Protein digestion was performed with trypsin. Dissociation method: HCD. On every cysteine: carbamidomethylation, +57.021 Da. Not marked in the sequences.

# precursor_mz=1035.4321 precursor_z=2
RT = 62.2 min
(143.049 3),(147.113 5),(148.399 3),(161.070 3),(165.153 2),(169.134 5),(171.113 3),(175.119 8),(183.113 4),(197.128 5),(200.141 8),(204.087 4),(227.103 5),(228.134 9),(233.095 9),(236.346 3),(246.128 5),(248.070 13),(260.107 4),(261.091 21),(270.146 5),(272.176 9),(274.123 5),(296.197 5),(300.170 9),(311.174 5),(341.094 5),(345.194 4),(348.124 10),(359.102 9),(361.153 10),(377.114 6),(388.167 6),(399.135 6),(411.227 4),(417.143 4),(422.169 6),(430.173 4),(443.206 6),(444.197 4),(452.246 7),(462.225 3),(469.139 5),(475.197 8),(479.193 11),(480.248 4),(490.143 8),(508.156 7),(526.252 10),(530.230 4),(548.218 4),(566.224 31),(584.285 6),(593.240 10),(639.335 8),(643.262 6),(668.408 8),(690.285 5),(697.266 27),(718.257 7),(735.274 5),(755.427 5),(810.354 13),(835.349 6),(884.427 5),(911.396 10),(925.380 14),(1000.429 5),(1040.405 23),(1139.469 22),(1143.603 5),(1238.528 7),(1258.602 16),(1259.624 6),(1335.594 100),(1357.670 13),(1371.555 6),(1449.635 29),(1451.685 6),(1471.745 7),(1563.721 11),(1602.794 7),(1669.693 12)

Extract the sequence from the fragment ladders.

The precursor sits at m/z 1035.4321 with charge 2+, so the neutral mass is 2068.850 Da.

y series from the C-terminal end, starting value H2O + H+ (19.018):
y1 147.113: +128.095 = K
y3 422.169: +275.056 = a gap that could be C(+57.02) + D
y4 479.193: +57.024 = G
y5 566.224: +87.031 = S
y6 697.266: +131.042 = M
y7 810.354: +113.088 = L/I
y8 925.380: +115.026 = D
y9 1040.405: +115.025 = D
y10 1139.469: +99.064 = V
y11 1238.528: +99.059 = V
y12 1335.594: +97.066 = P
y13 1449.635: +114.041 = N
Between the last y ion and the whole peptide (MH+): 620.22 = a stretch that the mass alone does not identify

Series: b; read from: N-terminus; start: a proton (1.007):
b2 261.091: +260.084 = a gap that could be E + M
b3 348.124: +87.033 = S
b4 508.156: +160.032 = C(+57.02)
b6 735.274: +227.118 = a gap that could be L/I + N, or Q + V

b 508.156 plus y 1449.635 differs from the neutral mass plus two protons by 113.07 = L/I

Partial sequence: [260.084]SCLNPVVDDLMSG[275.056]K. L = Leu or Ile.

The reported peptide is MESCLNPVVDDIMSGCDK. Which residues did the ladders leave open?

ME weighs 260.083, for the gap of 260.084.
C[+57.0215]D weighs 275.058, for the gap of 275.056.
Whole peptide: calculated 2068.857 Da, measured 2068.850.

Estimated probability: 0.90
Fragment assignments: 147.11: y1 | 169.13: internal-PV-CO | 197.13: internal-PV | 200.14: internal-LN-CO | 228.13: internal-LN | 233.10: a2 | 246.13: internal-CL-CO | 248.07: internal-SC | 261.09: b2 | 274.12: internal-CL | 296.20: internal-PVV | 311.17: internal-NPV | 348.12: b3 | 359.10: internal-ESC-H2O | 361.15: internal-SCL | 377.11: internal-ESC | 388.17: internal-CLN | 411.23: internal-PVVD | 422.17: y3 | 475.20: internal-SCLN | 479.19: y4 | 490.14: b4-H2O | 508.16: b4 | 526.25: internal-PVVDD | 548.22: y5-H2O | 566.22: y5 | 639.34: internal-PVVDDI | 697.27: y6 | 718.26: b6-NH3 | 735.27: b6 | 810.35: y7 | 925.38: y8 | 1040.41: y9 | 1139.47: y10 | 1238.53: y11 | 1335.59: y12 | 1449.64: y13